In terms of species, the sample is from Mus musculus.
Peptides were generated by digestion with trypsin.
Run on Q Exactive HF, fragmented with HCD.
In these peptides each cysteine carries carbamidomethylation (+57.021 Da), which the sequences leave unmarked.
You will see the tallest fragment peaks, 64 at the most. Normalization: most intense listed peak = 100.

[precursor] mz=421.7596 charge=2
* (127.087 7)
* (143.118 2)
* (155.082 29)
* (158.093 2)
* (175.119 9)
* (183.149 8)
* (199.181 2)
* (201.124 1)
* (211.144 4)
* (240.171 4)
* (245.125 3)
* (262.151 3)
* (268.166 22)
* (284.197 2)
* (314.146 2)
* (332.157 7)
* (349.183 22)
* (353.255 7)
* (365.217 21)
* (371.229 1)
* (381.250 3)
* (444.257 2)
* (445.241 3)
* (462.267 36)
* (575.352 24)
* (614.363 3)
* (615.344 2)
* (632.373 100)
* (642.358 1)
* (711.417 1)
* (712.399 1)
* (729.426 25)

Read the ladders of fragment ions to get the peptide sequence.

The neutral mass of the precursor (m/z 421.7596, 2+) is 841.505 Da.

y series, reading in from the C-terminus, initial value water plus a proton (19.018):
y1 175.119: +156.101 = R
y2 262.151: +87.032 = S
y3 349.183: +87.032 = S
y4 462.267: +113.084 = L/I
y5 575.352: +113.085 = L/I
y6 632.373: +57.021 = G
y7 729.426: +97.053 = P
From: last y ion; to: whole peptide (MH+); difference: 113.09 = L/I

b fragments, read from the N-terminus, starting with one proton (1.007):
b2 211.144: +210.137 = a gap that fits L/I + P (order open)
b3 268.166: +57.022 = G
b4 381.250: +113.084 = L/I

Calculated mass 841.502 Da; matched peptide LPGLISSR. Telling L from I takes more than these masses.

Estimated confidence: very strong, 99%
Marked peaks: 175.12 (y1+) | 262.15 (y2+) | 349.18 (y3+) | 462.27 (y4+) | 575.35 (y5+) | 632.37 (y6+) | 729.43 (y7+) | 365.22 (y7++) | 211.14 (b2+) | 268.17 (b3+) | 381.25 (b4+) | 158.09 (y1-NH3+) | 245.13 (y2-NH3+) | 332.16 (y3-NH3+) | 444.26 (y4-H2O+) | 445.24 (y4-NH3+) | 614.36 (y6-H2O+) | 615.34 (y6-NH3+) | 711.42 (y7-H2O+) | 712.40 (y7-NH3+) | 183.15 (a2+) | 240.17 (a3+) | 353.26 (a4+) | 127.09 (int. PG-CO) | 155.08 (int. PG) | 201.12 (int. IS) | 284.20 (int. GLI) | 371.23 (int. GLIS)